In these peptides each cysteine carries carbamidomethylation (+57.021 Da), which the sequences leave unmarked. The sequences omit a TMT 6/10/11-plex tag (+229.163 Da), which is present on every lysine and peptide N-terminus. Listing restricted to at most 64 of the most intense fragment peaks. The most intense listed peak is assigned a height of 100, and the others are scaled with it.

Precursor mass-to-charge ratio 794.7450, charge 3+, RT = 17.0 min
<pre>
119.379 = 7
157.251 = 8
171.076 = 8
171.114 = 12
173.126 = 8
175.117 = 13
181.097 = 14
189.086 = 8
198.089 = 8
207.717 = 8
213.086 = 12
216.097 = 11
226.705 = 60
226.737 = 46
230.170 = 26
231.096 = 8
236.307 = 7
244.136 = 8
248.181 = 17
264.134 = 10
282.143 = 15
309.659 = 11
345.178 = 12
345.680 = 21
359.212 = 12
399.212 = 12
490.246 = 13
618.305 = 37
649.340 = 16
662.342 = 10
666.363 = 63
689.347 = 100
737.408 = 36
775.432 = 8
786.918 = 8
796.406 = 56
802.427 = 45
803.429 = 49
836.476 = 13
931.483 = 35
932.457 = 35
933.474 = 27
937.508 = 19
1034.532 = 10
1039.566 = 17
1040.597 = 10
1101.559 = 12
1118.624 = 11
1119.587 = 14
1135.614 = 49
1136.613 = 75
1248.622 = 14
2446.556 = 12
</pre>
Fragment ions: 175.117 [y1] | 399.212 [y3] | 666.363 [y6] | 737.408 [y7] | 836.476 [y8] | 937.508 [y9] | 1135.614 [y11] | 359.212 [b1] | 490.246 [b2] | 618.305 [b3] | 689.347 [b4] | 802.427 [b5] | 931.483 [b6] | 1119.587 [b8] | 244.136 [y2-18] | 649.340 [y6-17] | 1118.624 [y11-17] | 1101.559 [b8-18] | 171.076 [internal-TS-18] | 171.114 [internal-VA] | 189.086 [internal-TS] | 198.089 [internal-SQ-18] | 213.086 [internal-ET-18] | 216.097 [internal-SQ] | 231.096 [internal-ET] | 230.170 [intact tag]
Best match: EMQAIETSQPTTVAPAVHSR
Assignment confidence: confident, 99%
Mods: only the fixed ones | Chemical formula: C98[13C]4H169N28[15N]O34S | Precursor mass error: -3.4 ppm | Explained intensity: 51% | Bond coverage: 14 of 19 | Observed mass: 2381.213 Da | Order not shown by the fragments: T7-S8, P10-T11, P15-V17, H18-S19

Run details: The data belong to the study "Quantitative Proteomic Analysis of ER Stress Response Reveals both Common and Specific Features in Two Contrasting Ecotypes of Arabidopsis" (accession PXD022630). The sample was obtained from Arabidopsis thaliana. Experimental condition: material: whole seedlings. Digestion protease: trypsin. Spectra were recorded on Q Exactive using HCD fragmentation.